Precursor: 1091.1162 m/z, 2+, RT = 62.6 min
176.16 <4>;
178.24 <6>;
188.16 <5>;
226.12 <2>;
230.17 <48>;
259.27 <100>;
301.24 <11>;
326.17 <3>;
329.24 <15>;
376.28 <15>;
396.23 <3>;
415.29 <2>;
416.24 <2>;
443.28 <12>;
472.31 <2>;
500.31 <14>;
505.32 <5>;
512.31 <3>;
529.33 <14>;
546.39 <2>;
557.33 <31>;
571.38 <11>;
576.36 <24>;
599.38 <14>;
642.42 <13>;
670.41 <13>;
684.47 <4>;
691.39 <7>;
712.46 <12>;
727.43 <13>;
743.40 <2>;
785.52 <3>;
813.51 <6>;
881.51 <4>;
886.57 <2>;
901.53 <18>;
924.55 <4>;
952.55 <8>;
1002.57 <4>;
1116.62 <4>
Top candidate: (tmt)-VNNIGPGAINTPIN(deam)AEK(tmt)
Probability: 0.99
Molecular formula: C90[13C]8H163N23[15N]2O30
Precursor mass error: -1.3 ppm
Bonds covered: 14 of 16
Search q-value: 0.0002
From protein: Glucose 1-dehydrogenase (gdh, P12310)
Protein positions: 183-199
Taxon: Bacillus subtilis
Assignments:
ion	m/z
PGA internal	226.12
intact tag	230.17
a1+	301.24
PIN(deam) internal	326.17
b1+	329.24
y1+	376.28
a2+	415.29
b2+	443.28
y2+	505.32
a3+	529.33
b3+	557.33
y3+	576.36
a4+	642.42
b4+	670.41
y4+	691.39
b5+	727.43
b7+	881.51
y6+	901.53
a8+	924.55
b8+	952.55
y7+	1002.57
y8+	1116.62

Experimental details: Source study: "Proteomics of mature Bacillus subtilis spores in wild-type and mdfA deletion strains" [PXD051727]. The sample was sourced from Bacillus subtilis PY79. Conditions of this sample: strain: PY79; material: mature spores; extract: high pH reversed-phase peptide fraction; fraction: 4. Protease used: trypsin. Measured on Orbitrap Fusion.